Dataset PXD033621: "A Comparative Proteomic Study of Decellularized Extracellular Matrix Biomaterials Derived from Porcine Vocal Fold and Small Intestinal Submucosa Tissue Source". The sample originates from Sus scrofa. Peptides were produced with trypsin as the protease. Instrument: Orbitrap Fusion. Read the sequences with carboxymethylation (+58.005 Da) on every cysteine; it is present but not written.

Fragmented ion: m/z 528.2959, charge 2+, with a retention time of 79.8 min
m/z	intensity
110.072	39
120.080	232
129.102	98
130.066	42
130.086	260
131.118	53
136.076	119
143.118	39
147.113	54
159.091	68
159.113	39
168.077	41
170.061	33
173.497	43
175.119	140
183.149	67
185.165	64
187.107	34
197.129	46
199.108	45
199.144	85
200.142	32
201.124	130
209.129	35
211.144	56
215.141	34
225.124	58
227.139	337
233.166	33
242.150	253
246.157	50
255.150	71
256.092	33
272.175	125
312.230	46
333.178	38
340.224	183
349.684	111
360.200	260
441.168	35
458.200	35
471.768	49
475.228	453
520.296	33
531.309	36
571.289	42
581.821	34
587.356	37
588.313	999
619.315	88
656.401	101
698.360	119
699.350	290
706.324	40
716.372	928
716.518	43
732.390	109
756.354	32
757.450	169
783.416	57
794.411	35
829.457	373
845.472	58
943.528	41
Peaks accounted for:
175.119  y1+
246.157  y2+
360.200  y3+
475.228  y4+
588.313  y5+
716.372  y6+
829.457  y7+
227.139  b2+
340.224  b3+
458.200  y4-NH3+
571.289  y5-NH3+
698.360  y6-H2O+
699.350  y6-NH3+
349.684  y6-H2O++
209.129  b2-H2O+
199.144  a2+
312.230  a3+
242.150  LQ internal
Peptide matches:
1) (fo)-VVLQIDNAR, 90%
PTMs: formylation on the N-terminus
Formula: C45H78N14O15
Calculated mass: 1054.5771 Da
Explained intensity: 61%
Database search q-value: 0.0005
Residues the ladder does not order: V1-V2